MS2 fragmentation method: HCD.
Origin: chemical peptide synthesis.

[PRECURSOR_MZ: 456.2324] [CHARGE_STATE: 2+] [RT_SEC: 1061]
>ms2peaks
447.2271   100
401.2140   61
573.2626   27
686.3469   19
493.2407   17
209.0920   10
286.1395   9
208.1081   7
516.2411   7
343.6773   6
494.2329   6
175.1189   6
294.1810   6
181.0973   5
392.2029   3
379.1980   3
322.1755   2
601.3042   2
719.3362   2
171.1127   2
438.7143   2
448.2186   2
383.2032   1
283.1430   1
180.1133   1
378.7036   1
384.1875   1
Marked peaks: 175.1189 y1, 401.2140 y3, 516.2411 y4, 573.2626 y5, 686.3469 y6, 343.6773 y6^2, 392.2029 y7^2, 383.2032 y3-H2O, 384.1875 y3-NH3, 208.1081 b2-H2O, 209.0920 b2-NH3, 322.1755 b3-NH3, 379.1980 b4-NH3, 493.2407 b5-H2O, 719.3362 b7-H2O, 447.2271 precursor-H2O^2, 171.1127 int. LG, 286.1395 int. LGD
Possible sequences:
- QPLGDPER - 99%
PTMs: none; Precursor error: -0.7 ppm; Share of listed intensity explained: 91%; Bond coverage: 6 of 7